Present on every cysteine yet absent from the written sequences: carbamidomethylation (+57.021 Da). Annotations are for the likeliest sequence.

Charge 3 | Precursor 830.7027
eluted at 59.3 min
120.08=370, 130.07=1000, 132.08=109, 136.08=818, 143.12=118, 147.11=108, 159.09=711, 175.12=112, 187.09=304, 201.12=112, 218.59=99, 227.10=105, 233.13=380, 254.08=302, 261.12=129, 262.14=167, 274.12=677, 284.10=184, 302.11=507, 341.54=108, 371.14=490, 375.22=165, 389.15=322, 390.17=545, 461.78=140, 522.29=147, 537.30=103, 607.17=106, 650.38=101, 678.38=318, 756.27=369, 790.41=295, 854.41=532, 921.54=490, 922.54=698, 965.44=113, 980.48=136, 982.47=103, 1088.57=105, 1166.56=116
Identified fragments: immonium Y 136.08, immonium W 159.09, a2 274.12, int PYE 390.17, y8 854.41, b2 302.11, b3-H2O 371.14, int PY-CO 233.13, immonium F 120.08, b3 389.15, y8-CH4SO 790.41, b2-H2O 284.10, y2 262.14, y3 375.22, y4 522.29, int PY 261.12, y9-NH3 965.44, y1 147.11, y11-CH4SO 1088.57, y9 982.47
Interpretation: DWSFPYEYSYGLQGGM[Oxidation]AFLDK
Probability: 90%
Not ruled out: none
Mods: oxidation on M16
Molecular formula: C117H156N24O35S
Explained intensity: 58%
Cleavages seen: 8 of 20
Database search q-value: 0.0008
Protein: Atlastin-3 (ATL3, Q6DD88)
Measured neutral mass: 2489.086 Da
Residues the ladder does not order: D1-W2, F4-L12, G14-A17

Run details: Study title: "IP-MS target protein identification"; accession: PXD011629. Conditions of this sample: material: SDS-PAGE gel band of immunoprecipitate; treatment: immunoprecipitation with monoclonal antibody; extract: antibody pull-down, in-gel digest. The digest was prepared with trypsin. Ion dissociation was performed by HCD.